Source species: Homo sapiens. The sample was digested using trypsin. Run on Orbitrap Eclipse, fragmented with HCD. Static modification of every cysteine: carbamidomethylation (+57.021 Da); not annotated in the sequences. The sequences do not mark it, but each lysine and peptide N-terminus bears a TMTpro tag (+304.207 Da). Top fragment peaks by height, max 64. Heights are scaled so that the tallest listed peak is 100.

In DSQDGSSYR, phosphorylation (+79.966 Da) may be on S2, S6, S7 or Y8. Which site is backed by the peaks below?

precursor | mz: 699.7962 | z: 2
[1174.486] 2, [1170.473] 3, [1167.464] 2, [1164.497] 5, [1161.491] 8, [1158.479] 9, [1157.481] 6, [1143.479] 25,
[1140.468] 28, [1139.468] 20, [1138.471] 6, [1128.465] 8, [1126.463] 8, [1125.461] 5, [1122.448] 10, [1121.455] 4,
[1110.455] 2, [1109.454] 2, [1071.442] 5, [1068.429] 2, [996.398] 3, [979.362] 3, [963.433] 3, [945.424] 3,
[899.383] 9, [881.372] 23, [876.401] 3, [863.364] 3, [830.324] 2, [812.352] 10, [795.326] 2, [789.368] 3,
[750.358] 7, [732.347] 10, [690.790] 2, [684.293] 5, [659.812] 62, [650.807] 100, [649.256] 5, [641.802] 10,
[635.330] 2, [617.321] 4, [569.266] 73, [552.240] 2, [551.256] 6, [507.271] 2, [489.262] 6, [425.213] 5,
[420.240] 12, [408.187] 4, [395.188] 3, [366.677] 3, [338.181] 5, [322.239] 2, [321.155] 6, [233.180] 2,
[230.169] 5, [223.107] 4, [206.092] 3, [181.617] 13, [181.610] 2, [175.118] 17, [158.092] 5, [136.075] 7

A fit to y5 at 569.266, y6 at 684.293 and y7 at 812.352 is obtained with S2 and not with S6. A modification at S2 accounts for y3 at 425.213, y5 at 569.266 and y7 at 812.352, whereas one at S7 does not. For y2 at 338.181, y5 at 569.266 and y7 at 812.352, S2 gives a match and placement on Y8 gives none. The modification lies on S2, hence DS(ph)QDGSSYR.

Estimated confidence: almost certain, 99%
Marked peaks:
136.075	Y immonium
158.092	y1-NH3
175.118	y1
321.155	y2-NH3
338.181	y2
408.187	y3-NH3
420.240	b1
425.213	y3
489.262	b2-H3PO4
551.256	y5-H2O
552.240	y5-NH3
569.266	y5
617.321	b3-H3PO4
650.807	p-H3PO4 2+
684.293	y6
690.790	p-H2O 2+
732.347	b4-H3PO4
789.368	b5-H3PO4
795.326	y7-NH3
812.352	y7
830.324	b4
876.401	b6-H3PO4
881.372	y8-H3PO4
963.433	b7-H3PO4